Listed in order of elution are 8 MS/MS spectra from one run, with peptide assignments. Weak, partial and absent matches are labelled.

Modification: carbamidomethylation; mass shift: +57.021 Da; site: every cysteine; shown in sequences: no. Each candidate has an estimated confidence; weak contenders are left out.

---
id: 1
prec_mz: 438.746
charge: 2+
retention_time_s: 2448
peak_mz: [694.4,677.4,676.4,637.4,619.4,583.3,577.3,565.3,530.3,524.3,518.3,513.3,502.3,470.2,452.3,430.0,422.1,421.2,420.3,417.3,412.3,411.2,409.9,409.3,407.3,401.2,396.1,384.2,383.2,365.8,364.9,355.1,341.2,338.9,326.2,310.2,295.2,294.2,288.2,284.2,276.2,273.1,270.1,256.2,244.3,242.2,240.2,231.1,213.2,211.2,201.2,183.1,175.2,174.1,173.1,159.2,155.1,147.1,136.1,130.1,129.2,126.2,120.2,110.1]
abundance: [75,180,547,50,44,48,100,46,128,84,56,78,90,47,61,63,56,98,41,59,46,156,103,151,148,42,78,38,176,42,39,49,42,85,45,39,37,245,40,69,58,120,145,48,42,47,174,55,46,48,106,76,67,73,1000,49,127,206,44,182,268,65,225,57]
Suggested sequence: S[Dehydrated]LGTELFK
Posterior probability: 0.60
Competing matches: SLGTE[Dehydrated]LFK, probability 0.10; SLGT[Dehydrated]ELFK, probability 0.05
Assigned peaks for the leading candidate: 120.2 -> imm(F), 129.2 -> y1-H2O, 147.1 -> y1, 155.1 -> a2, 183.1 -> b2, 240.2 -> b3, 276.2 -> y2-H2O, 294.2 -> y2, 341.2 -> b4, 407.3 -> y3, 452.3 -> b5-H2O, 470.2 -> b5, 518.3 -> y4-H2O, 565.3 -> b6-H2O, 583.3 -> b6, 619.4 -> y5-H2O, 637.4 -> y5, 676.4 -> y6-H2O, 677.4 -> y6-H2O 13C, 694.4 -> y6

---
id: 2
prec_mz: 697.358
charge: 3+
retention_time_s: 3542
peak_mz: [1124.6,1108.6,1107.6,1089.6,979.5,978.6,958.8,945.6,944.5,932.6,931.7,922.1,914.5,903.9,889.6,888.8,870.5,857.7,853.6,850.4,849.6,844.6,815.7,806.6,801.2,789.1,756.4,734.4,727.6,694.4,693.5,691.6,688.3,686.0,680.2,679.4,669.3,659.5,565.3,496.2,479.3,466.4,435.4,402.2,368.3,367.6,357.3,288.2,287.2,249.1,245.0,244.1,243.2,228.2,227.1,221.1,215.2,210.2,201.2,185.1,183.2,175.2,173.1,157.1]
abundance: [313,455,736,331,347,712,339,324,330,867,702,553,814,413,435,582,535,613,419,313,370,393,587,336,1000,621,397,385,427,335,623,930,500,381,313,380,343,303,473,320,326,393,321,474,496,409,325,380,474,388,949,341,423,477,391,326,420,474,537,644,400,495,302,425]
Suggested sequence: [Formyl]-KAGTQIENIEEDFRNGLK
Posterior probability: 0.85
Molecular formula: C89H144N26O32 | Stretches of unproven order: T4-Q5, I6-E7, F13-K18
Assigned peaks: 157.1 -> b1, 228.2 -> b2, 691.6 -> prec-H2O 3+, 734.4 -> y6, 756.4 -> b7, 789.1 -> y13 2+, 849.6 -> y7, 870.5 -> b8, 903.9 -> y15 2+, 978.6 -> y8, 979.5 -> y8 13C, 1107.6 -> y9, 1108.6 -> y9 13C

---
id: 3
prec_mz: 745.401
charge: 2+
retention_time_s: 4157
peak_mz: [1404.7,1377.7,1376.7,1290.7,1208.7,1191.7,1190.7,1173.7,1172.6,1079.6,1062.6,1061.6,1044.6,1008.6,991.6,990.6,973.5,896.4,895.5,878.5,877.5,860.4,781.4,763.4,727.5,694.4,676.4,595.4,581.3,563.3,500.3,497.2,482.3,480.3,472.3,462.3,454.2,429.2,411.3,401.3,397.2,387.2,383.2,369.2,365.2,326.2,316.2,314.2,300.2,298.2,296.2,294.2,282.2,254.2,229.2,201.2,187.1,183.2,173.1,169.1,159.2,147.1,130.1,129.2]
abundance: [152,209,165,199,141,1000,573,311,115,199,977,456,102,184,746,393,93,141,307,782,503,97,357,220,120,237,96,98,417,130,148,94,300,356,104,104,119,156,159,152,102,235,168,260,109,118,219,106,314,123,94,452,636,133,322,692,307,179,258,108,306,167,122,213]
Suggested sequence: LSVEALNS[Dehydrated]LTGEFK
Posterior probability: 0.70
Competing matches: LSVE[Dehydrated]ALNSLTGEFK, probability 0.05
Assigned peaks for the leading candidate: 129.2 -> y1-H2O, 147.1 -> y1, 173.1 -> a2, 183.2 -> b2-H2O, 201.2 -> b2, 282.2 -> b3-H2O, 294.2 -> y2, 300.2 -> b3, 401.3 -> a4, 411.3 -> b4-H2O, 429.2 -> b4, 462.3 -> y4-H2O, 472.3 -> a5, 480.3 -> y4, 482.3 -> b5-H2O, 500.3 -> b5, 563.3 -> y5-H2O, 581.3 -> y5, 595.4 -> b6-H2O, 676.4 -> y6-H2O, 694.4 -> y6, 727.5 -> b7, 763.4 -> y7, 860.4 -> y8-NH3, 877.5 -> y8, 973.5 -> y9-NH3, 990.6 -> y9, 1044.6 -> y10-NH3, 1061.6 -> y10, 1172.6 -> y11-H2O, 1173.7 -> y11-NH3, 1190.7 -> y11, 1376.7 -> y13

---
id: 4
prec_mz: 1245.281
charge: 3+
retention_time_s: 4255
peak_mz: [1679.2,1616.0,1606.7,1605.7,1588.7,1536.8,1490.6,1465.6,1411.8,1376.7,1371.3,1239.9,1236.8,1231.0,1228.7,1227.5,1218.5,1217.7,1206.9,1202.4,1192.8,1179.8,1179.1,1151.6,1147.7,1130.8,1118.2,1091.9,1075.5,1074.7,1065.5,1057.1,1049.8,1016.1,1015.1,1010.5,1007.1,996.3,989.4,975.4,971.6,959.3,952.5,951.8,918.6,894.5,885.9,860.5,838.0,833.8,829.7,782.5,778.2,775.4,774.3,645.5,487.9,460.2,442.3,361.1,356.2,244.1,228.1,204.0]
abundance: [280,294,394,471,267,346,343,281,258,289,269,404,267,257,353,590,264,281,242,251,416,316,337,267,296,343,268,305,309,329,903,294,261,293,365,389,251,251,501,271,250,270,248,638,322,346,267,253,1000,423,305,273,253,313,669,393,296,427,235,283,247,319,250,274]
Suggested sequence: KPLNFQNLPEHLDQLLQVDNEEEESQGQVEGR selected as M+1
Posterior probability: 0.85
Molecular formula: C159H250N46O58 | Stretches of unproven order: P2-L12, D13-Q14, L15-Q17, S25-Q26, G27-Q28, E30-R32
Assigned peaks: 361.1 -> y3, 442.3 -> y4-H2O, 460.2 -> y4, 645.5 -> y6, 829.7 -> b21 3+, 838.0 -> b14 2+, 860.5 -> y8, 894.5 -> b15 2+ or y23 3+, 989.4 -> y9, 1015.1 -> b17 2+, 1091.9 -> b28 3+, 1151.6 -> y20 2+, 1179.1 -> b20 2+, 1202.4 -> y31 3+, 1376.7 -> y12, 1490.6 -> y13, 1605.7 -> y14, 1606.7 -> y14 13C

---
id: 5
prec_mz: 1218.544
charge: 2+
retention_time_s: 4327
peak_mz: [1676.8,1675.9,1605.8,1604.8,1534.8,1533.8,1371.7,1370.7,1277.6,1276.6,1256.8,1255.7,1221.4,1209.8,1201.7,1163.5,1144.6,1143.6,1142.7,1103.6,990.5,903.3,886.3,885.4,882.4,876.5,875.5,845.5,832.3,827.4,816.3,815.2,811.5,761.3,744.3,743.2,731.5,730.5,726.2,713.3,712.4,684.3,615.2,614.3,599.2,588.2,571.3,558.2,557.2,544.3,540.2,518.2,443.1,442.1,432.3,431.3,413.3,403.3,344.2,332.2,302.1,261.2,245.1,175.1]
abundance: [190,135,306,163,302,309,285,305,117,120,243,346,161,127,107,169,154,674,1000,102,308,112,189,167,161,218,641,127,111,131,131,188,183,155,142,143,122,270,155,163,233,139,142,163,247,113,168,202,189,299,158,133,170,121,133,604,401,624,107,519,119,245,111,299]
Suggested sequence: QSDEN[Deamidated]GEAAYDLPAEDWIVANK
Posterior probability: 0.95
Molecular formula: C105H154N26O41 | Stretches of unproven order: Q1-E7, P13-E15, N21-K22
Assigned peaks: 261.2 -> y2, 332.2 -> y3, 413.3 -> y4-H2O, 431.3 -> y4, 432.3 -> y4 13C, 442.1 -> b4-H2O, 443.1 -> b4-NH3, 544.3 -> y5, 557.2 -> b5-H2O, 558.2 -> b5-NH3, 614.3 -> b6-H2O, 712.4 -> y6-H2O, 730.5 -> y6, 731.5 -> y6 13C, 743.2 -> b7-H2O, 761.3 -> b7, 815.2 -> b8-NH3, 832.3 -> b8, 845.5 -> y7, 885.4 -> b9-H2O, 886.3 -> b9-NH3, 903.3 -> b9, 1142.7 -> y10, 1143.6 -> y10 13C, 1163.5 -> b11-H2O, 1209.8 -> prec-H2O 2+, 1255.7 -> y11, 1256.8 -> y11 13C, 1276.6 -> b12-H2O, 1277.6 -> b12-H2O 13C, 1370.7 -> y12, 1371.7 -> y12 13C, 1533.8 -> y13, 1534.8 -> y13 13C, 1604.8 -> y14, 1675.9 -> y15

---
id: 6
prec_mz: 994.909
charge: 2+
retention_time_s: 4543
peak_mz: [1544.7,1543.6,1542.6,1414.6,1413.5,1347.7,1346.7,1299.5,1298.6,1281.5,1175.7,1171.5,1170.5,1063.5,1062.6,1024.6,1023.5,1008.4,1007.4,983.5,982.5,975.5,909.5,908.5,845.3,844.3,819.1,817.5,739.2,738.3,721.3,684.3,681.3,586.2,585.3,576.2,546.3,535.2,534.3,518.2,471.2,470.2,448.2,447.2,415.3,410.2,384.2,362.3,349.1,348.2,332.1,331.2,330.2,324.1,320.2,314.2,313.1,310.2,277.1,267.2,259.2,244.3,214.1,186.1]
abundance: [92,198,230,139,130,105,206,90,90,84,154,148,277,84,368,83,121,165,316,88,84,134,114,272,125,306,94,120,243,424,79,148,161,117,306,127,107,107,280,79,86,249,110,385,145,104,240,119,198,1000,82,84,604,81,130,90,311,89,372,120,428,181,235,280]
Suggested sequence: [Formyl]-FTAVEDQYYCVDCYK
Posterior probability: 0.85
Molecular formula: C88H121N19O30S2 | Stretches of unproven order: F1-T2, Y14-K15
Assigned peaks: 259.2 -> b2-H2O, 277.1 -> b2, 310.2 -> y2, 320.2 -> a3, 330.2 -> b3-H2O, 348.2 -> b3, 447.2 -> b4, 448.2 -> b4 13C, 470.2 -> y3, 471.2 -> y3 13C, 576.2 -> b5, 585.3 -> y4, 586.2 -> y4 13C, 684.3 -> y5, 844.3 -> y6, 845.3 -> y6 13C, 982.5 -> b8, 1007.4 -> y7, 1008.4 -> y7 13C, 1170.5 -> y8, 1171.5 -> y8 13C, 1281.5 -> y9-NH3, 1298.6 -> y9, 1299.5 -> y9 13C, 1413.5 -> y10, 1414.6 -> y10 13C, 1542.6 -> y11, 1543.6 -> y11 13C

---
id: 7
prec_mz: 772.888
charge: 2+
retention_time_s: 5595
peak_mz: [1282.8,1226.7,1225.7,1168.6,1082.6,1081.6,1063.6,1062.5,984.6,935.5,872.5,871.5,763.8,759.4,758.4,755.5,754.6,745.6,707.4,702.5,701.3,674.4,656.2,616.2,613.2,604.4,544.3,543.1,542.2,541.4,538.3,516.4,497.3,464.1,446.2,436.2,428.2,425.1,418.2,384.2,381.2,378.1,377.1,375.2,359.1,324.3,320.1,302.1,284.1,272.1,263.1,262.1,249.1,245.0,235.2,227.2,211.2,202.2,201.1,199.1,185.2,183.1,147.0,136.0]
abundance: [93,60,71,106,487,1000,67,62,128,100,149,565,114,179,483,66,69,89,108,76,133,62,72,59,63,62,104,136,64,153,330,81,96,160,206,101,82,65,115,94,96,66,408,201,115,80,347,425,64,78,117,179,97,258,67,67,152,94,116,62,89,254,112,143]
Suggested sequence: [Formyl]-FSGGSPILGYYLDK
Posterior probability: 0.85
Molecular formula: C73H105N15O22 | Stretches of unproven order: F1-S2
Assigned peaks: 136.0 -> imm(Y), 147.0 -> y1, 235.2 -> a2, 245.0 -> b2-H2O or y2-NH3, 262.1 -> y2, 263.1 -> b2, 302.1 -> b3-H2O, 320.1 -> b3, 359.1 -> b4-H2O, 375.2 -> y3, 377.1 -> b4, 378.1 -> b4 13C, 436.2 -> a5, 446.2 -> b5-H2O, 464.1 -> b5, 538.3 -> y4, 541.4 -> y9 2+, 543.1 -> b6-H2O, 604.4 -> y11-H2O 2+, 613.2 -> y11 2+, 656.2 -> b7-H2O, 674.4 -> b7, 701.3 -> y5, 702.5 -> y5 13C, 758.4 -> y6, 759.4 -> y6 13C, 763.8 -> prec-H2O 2+, 871.5 -> y7, 872.5 -> y7 13C, 984.6 -> y8, 1063.6 -> y9-H2O, 1081.6 -> y9, 1082.6 -> y9 13C, 1168.6 -> y10, 1225.7 -> y11, 1226.7 -> y11 13C, 1282.8 -> y12

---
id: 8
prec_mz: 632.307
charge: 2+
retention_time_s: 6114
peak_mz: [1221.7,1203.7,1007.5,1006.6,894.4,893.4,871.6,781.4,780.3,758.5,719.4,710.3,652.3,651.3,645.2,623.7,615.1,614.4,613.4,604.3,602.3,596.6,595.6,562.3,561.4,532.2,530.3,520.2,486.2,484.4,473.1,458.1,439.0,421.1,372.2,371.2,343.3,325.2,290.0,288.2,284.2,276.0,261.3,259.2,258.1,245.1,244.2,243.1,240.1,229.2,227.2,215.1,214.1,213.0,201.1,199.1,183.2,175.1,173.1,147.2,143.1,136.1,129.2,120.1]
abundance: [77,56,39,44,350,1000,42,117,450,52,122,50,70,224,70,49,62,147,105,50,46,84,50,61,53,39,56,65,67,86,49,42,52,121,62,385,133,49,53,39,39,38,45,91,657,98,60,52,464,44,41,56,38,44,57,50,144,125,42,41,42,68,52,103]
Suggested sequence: [Formyl]-ATGIIEMVMDR
Posterior probability: 0.85
Molecular formula: C52H90N14O18S2 | Stretches of unproven order: A1-T2
Assigned peaks: 173.1 -> a2, 175.1 -> y1, 183.2 -> b2-H2O, 201.1 -> b2, 240.1 -> b3-H2O, 258.1 -> b3, 290.0 -> y2, 343.3 -> a4, 371.2 -> b4, 372.2 -> b4 13C, 421.1 -> y3, 484.4 -> b5, 520.2 -> y4, 532.2 -> y9 2+, 613.4 -> b6, 651.3 -> y5, 652.3 -> y5 13C, 780.3 -> y6, 781.4 -> y6 13C, 893.4 -> y7, 894.4 -> y7 13C, 1006.6 -> y8

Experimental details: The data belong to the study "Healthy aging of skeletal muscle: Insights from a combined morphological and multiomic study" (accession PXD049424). Species sampled: Homo sapiens. Cryosections lysed in SDS buffer with sonication, reduced (TCEP), alkylated (IAA), S-Trap trypsin digestion; nano-LC C18 120 min gradient, DIA acquisition on Orbitrap with iRT standards; MaxQuant library-based LFQ. Sample conditions: material: skeletal muscle biopsy; clinical group: healthy (no neuromuscular disorder); extract: whole tissue protein lysate, tryptic digest. The protease here was trypsin. MS2 spectra: HCD, acquired on Orbitrap Fusion Lumos. MS2 resolution: low (0.5 m/z tolerance).